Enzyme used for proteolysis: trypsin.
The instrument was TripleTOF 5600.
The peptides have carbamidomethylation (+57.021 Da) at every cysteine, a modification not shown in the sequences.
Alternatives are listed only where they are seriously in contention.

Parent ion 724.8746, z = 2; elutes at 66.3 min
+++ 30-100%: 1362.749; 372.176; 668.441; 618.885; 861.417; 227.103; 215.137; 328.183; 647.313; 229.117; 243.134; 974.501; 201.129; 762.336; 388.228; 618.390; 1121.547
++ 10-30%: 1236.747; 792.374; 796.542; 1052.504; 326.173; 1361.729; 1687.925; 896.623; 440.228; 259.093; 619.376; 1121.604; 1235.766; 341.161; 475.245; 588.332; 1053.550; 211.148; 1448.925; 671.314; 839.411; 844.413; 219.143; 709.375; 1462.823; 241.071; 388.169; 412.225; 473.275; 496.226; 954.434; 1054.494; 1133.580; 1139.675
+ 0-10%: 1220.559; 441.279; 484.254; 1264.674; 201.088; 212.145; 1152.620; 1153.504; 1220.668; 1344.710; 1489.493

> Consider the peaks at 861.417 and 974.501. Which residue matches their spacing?
The gap is 113.084, which matches leucine or isoleucine (L/I), residue mass 113.084.

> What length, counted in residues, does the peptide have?
14 residues.

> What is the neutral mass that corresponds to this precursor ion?
It is 1447.735 Da, since (m/z − 1.00728) × 2 gives that value.

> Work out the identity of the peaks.
- y4, 388.228
- y7, 647.313
- y8, 762.336
- y9, 861.417
- y10, 974.501
- y11, 1121.547
- b2, 229.117
- b3, 328.183
- b5, 588.332

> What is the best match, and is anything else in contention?
DIVFLVDGSDGVGR
Reliability: 0.99

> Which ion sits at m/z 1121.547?
Ion y11 is the peak at m/z 1121.547: the last 11 residues (FLVDGSDGVGR), charge 1+.